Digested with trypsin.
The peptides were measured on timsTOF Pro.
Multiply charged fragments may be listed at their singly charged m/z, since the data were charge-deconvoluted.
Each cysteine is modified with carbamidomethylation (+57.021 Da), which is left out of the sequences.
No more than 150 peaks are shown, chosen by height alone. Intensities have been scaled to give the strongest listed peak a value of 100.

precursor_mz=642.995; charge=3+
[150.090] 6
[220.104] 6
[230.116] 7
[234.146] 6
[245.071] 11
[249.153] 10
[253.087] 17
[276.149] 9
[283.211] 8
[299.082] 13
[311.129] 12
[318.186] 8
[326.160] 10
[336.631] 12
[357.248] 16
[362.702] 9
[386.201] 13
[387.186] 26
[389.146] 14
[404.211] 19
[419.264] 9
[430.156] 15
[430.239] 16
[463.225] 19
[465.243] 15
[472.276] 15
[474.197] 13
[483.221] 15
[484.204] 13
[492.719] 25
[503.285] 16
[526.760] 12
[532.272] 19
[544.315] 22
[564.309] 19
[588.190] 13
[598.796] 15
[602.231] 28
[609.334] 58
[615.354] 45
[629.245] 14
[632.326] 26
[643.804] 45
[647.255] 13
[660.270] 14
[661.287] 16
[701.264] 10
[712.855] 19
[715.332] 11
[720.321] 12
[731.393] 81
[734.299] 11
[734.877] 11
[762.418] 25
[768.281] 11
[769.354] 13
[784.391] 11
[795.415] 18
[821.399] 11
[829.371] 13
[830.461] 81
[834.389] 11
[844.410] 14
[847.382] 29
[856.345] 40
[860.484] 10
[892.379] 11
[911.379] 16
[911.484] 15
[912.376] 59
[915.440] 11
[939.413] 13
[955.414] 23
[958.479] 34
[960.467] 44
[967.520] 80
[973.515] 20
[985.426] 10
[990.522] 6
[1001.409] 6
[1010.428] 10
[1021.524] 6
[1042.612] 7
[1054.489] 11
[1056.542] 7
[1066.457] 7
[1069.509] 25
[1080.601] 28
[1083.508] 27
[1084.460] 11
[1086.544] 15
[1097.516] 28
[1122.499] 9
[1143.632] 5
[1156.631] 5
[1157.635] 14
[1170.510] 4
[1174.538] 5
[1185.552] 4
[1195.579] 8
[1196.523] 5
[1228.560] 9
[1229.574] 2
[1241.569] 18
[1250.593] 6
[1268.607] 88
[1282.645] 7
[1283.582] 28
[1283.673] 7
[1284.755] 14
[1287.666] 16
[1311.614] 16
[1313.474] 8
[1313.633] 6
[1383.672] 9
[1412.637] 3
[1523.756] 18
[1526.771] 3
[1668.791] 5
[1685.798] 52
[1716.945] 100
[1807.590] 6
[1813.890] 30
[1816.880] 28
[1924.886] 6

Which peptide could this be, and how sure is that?
IKGCWDSIHVVEVQEK (confidence 0.99)

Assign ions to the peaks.
830.461 (y7) | 731.393 (y6) | 967.520 (y8) | 1685.798 (y14) | 960.467 (b8) | 1813.890 (y15) | 847.382 (b7) | 1097.516 (b9) | 1080.601 (y9) | 632.326 (y5) | 387.186 (y3-NH3) | 712.855 (b12++) | 404.211 (y3) | 1523.756 (b13) | 503.285 (y4) | 598.796 (b10++) | 465.243 (internal HVVE) | 389.146 (internal WDS) | 829.371 (b7-H2O) | 386.201 (y3-H2O) | 834.389 (y14-H2O++) | 734.877 (y12++) | 1282.645 (y11) | 1668.791 (y14-NH3)

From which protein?
F-actin-capping protein subunit beta (Capzb, P47757), residues 144 to 159.

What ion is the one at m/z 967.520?
The peak at m/z 967.520 belongs to y8, i.e. the last 8 residues (HVVEVQEK), charge 1+.

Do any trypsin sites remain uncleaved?
1 (after K2).

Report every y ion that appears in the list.
y3, y4, y5, y6, y7, y8, y9, y11, y12, y14 and y15.